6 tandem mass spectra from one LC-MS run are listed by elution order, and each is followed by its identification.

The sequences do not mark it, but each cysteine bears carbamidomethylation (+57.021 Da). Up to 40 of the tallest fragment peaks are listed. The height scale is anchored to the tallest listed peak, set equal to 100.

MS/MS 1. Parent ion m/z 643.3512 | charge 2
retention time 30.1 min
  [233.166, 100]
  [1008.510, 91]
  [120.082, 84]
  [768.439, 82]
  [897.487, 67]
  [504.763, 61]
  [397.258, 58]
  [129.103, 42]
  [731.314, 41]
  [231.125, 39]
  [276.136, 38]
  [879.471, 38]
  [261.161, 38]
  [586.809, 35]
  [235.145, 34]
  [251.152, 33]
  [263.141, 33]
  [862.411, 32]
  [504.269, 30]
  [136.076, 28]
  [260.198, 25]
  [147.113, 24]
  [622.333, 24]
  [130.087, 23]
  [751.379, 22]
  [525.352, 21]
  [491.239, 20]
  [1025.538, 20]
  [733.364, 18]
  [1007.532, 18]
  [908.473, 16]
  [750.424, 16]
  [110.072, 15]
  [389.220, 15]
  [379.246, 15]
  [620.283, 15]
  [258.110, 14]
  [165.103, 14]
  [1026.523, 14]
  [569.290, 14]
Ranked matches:
1. IFQEGGEKHLK | secure, 99%
What each peak is: 110.072 is Imm-H | 120.082 is Imm-F | 129.103 is y1-H2O | 130.087 is y1-NH3 | 147.113 is y1 | 233.166 is a2 | 251.152 is int(HL) | 258.110 is int(QE) | 260.198 is y2 | 261.161 is b2 | 276.136 is int(FQ) | 379.246 is y3-H2O | 389.220 is b3 | 397.258 is y3 | 504.269 is y9-H2O++ | 504.763 is y9-NH3++ | 525.352 is y4 | 586.809 is y10++ | 750.424 is y7-H2O | 768.439 is y7 | 879.471 is y8-H2O | 897.487 is y8 | 1007.532 is y9-H2O | 1025.538 is y9

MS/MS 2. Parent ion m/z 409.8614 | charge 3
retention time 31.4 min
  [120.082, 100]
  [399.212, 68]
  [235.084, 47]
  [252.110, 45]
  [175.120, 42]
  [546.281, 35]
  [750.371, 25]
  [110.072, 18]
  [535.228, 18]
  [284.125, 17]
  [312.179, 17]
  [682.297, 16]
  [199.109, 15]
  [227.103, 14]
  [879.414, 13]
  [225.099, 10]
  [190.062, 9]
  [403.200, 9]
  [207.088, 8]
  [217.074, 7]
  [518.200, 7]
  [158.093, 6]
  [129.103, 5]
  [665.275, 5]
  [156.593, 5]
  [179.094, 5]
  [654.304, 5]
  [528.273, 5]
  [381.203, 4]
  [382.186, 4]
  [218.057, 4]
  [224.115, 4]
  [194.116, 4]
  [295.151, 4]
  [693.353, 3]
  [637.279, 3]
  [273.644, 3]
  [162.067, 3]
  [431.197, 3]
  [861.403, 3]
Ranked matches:
1. NHPQ(deam)GFFSHR | secure, 99%
What each peak is: 110.072 is Imm-H | 120.082 is Imm-F | 156.593 is y2++ | 158.093 is y1-NH3 | 175.120 is y1 | 199.109 is int(PQ(deam)-CO) | 207.088 is int(SH-H2O) | 224.115 is a2 | 225.099 is int(SH) | 227.103 is int(PQ(deam)) | 235.084 is b2-NH3 | 252.110 is b2 | 273.644 is y4++ | 284.125 is int(PQ(deam)G) | 295.151 is y2-NH3 | 312.179 is y2 | 381.203 is y3-H2O | 382.186 is y3-NH3 | 399.212 is y3 | 431.197 is int(PQ(deam)GF) | 518.200 is b5-NH3 | 528.273 is y4-H2O | 535.228 is b5 | 546.281 is y4 | 654.304 is a6 | 665.275 is b6-NH3 | 682.297 is b6 | 693.353 is y5 | 750.371 is y6 | 861.403 is y7-H2O | 879.414 is y7

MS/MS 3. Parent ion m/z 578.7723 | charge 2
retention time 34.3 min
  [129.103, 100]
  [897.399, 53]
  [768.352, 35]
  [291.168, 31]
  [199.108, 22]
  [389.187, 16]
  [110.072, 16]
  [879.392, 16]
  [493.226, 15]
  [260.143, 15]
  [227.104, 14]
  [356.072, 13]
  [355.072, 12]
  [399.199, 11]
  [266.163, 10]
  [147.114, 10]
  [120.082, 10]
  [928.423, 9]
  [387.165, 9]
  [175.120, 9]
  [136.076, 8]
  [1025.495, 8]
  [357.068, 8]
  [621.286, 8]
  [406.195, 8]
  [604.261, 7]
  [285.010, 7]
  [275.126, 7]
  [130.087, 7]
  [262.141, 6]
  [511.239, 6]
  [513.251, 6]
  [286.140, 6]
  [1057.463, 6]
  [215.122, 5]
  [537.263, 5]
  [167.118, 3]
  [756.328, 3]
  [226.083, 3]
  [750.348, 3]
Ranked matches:
1. MKEFQSDGSK | secure, 99%
What each peak is: 120.082 is Imm-F | 129.103 is y1-H2O | 130.087 is y1-NH3 | 147.114 is y1 | 260.143 is b2 | 291.168 is y3 | 389.187 is b3 | 406.195 is y4 | 493.226 is y5 | 513.251 is y9++ | 604.261 is y6-NH3 | 621.286 is y6 | 750.348 is y7-H2O | 768.352 is y7 | 879.392 is y8-H2O | 897.399 is y8 | 1025.495 is y9

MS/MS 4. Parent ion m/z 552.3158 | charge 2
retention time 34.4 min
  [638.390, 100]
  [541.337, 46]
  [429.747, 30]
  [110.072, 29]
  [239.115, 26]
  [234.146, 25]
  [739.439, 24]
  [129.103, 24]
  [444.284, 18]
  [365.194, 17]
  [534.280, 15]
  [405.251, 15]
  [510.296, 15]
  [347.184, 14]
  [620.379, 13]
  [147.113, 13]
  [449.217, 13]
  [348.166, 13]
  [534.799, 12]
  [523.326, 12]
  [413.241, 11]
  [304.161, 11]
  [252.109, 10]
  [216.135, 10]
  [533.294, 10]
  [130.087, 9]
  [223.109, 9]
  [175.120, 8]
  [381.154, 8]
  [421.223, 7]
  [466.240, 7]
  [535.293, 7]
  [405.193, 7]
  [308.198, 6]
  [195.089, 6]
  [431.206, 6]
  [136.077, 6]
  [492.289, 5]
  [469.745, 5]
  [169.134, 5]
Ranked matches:
1. INHTPPPLSK | secure, 99%
What each peak is: 110.072 is Imm-H | 129.103 is y1-H2O | 130.087 is y1-NH3 | 147.113 is y1 | 216.135 is y2-H2O | 234.146 is y2 | 239.115 is int(HT) | 252.109 is int(NH) | 308.198 is int(PPL) | 347.184 is b3-H2O | 348.166 is b3-NH3 | 365.194 is b3 | 405.251 is int(PPPL) | 429.747 is y8-H2O++ | 444.284 is y4 | 449.217 is b4-NH3 | 466.240 is b4 | 523.326 is y5-H2O | 541.337 is y5 | 620.379 is y6-H2O | 638.390 is y6 | 739.439 is y7

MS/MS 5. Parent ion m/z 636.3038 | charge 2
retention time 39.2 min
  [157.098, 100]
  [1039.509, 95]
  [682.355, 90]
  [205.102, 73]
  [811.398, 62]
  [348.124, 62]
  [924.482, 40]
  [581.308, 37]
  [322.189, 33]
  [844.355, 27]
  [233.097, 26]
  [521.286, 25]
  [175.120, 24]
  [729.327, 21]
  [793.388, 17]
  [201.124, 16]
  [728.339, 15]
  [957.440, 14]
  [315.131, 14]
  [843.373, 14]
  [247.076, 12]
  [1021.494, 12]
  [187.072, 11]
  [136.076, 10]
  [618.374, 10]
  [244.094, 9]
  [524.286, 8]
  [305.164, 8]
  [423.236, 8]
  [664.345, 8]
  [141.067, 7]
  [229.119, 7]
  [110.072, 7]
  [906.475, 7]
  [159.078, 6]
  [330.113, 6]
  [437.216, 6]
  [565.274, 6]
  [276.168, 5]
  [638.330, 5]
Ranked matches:
1. TMDLETGTFTR | secure, 99%
What each peak is: 141.067 is int(TG-H2O) | 159.078 is int(TG) | 175.120 is y1 | 201.124 is int(DL-CO) | 205.102 is a2 | 229.119 is int(DL) | 233.097 is b2 | 247.076 is int(MD) | 276.168 is y2 | 330.113 is b3-H2O | 348.124 is b3 | 423.236 is y3 | 524.286 is y4 | 581.308 is y5 | 664.345 is y6-H2O | 682.355 is y6 | 793.388 is y7-H2O | 811.398 is y7 | 906.475 is y8-H2O | 924.482 is y8 | 1021.494 is y9-H2O | 1039.509 is y9

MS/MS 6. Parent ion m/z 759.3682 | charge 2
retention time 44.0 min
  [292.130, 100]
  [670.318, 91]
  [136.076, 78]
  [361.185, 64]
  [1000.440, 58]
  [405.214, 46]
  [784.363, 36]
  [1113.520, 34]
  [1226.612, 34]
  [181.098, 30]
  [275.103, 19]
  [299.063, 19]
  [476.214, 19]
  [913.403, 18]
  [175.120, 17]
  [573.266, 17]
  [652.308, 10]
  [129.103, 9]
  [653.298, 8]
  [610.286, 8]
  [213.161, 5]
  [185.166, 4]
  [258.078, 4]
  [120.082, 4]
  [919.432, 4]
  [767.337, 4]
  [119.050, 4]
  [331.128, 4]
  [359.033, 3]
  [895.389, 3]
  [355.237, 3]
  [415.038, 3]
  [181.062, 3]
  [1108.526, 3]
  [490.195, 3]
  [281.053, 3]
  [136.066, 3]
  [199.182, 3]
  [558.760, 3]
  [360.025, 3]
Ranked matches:
1. YQLLSENPPDGER | secure, 99%
What each peak is: 136.076 is Imm-Y | 175.120 is y1 | 275.103 is b2-NH3 | 292.130 is b2 | 331.128 is int(SEN) | 355.237 is int(QLL) | 361.185 is y3 | 405.214 is b3 | 476.214 is y4 | 573.266 is y5 | 652.308 is y6-H2O | 653.298 is y6-NH3 | 670.318 is y6 | 767.337 is y7-NH3 | 784.363 is y7 | 895.389 is y8-H2O | 913.403 is y8 | 1000.440 is y9 | 1113.520 is y10 | 1226.612 is y11

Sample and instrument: The sample was prepared from Homo sapiens. The data were collected using HCD fragmentation.